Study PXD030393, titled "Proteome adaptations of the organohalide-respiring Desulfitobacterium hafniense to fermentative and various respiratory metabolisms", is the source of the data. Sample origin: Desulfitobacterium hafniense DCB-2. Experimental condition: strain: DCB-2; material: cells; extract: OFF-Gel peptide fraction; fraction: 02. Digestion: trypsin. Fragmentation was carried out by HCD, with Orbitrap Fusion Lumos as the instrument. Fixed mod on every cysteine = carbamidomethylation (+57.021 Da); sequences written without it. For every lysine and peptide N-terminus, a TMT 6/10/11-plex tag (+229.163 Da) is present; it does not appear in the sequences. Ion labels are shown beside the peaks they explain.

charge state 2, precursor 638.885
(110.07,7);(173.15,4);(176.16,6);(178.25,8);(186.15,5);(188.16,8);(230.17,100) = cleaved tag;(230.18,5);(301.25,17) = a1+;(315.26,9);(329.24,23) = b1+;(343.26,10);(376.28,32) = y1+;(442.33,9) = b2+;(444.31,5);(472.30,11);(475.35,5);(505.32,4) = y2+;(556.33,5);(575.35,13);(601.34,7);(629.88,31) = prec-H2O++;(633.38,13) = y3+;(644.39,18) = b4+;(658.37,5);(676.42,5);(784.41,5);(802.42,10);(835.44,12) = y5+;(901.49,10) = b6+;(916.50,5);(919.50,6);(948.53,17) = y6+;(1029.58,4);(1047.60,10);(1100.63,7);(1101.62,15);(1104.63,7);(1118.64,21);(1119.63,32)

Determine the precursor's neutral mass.
1275.755 Da [(m/z − 1.00728) × 2].

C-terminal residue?
Lysine (K).

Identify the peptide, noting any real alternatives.
1. VLSDQEK (0.99)

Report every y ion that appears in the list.
y1, y2, y3, y5 and y6.

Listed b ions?
b1, b2, b4 and b6.

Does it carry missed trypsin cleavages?
Zero missed sites.